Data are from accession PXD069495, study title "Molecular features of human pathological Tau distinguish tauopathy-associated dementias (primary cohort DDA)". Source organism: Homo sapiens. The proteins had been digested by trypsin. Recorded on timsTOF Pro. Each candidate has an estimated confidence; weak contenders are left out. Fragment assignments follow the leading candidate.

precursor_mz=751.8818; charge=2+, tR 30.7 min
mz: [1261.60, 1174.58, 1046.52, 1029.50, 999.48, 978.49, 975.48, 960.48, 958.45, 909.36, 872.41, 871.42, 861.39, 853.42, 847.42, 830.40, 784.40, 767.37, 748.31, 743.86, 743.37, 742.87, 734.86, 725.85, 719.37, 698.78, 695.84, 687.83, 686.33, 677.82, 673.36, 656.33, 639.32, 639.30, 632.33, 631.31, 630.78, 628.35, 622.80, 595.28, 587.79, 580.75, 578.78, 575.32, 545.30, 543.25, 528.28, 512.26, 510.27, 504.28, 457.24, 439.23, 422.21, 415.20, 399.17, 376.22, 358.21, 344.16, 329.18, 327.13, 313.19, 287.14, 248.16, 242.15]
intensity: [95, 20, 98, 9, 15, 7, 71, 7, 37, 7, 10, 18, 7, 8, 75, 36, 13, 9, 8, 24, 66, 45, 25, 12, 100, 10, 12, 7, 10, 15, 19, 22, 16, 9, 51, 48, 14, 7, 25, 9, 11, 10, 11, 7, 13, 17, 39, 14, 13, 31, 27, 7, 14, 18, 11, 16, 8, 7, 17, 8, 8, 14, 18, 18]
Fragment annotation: 242.15 = b2, 248.16 = y2, 287.14 = internal SQA, 329.18 = b3, 344.16 = internal QSQ, 358.21 = y3-H2O, 376.22 = y3, 439.23 = b4-H2O, 457.24 = b4, 504.28 = y4, 510.27 = b5-H2O, 528.28 = b5, 575.32 = y5, 578.78 = y11-H2O²⁺, 587.79 = y11²⁺, 622.80 = y12-NH3²⁺, 631.31 = y12²⁺, 632.33 = y6, 639.32 = b6-NH3, 656.33 = b6, 686.33 = y13-H2O²⁺, 719.37 = y7, 742.87 = p-H2O²⁺, 743.37 = p-NH3²⁺, 767.37 = b7-NH3, 784.40 = b7, 830.40 = y8-NH3, 847.42 = y8, 853.42 = b8-H2O, 871.42 = b8, 958.45 = y9-NH3, 975.48 = y9, 999.48 = b10, 1029.50 = y10-NH3, 1046.52 = y10, 1174.58 = y11, 1261.60 = y12
Proposed sequence: LQSQAQQSGAQQTK
Conf.: 0.99
Formula: C60H103N21O24; Precursor mass error: +0.4 ppm; Explained intensity: 78%; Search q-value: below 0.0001; Protein match: Septin-11 (SEPTIN11, Q9NVA2); Protein positions: 405-418; Precursor neutral mass: 1501.749 Da; Specificity: one end was not made by the enzyme; Stretches of unproven order: L1-Q2, T13-K14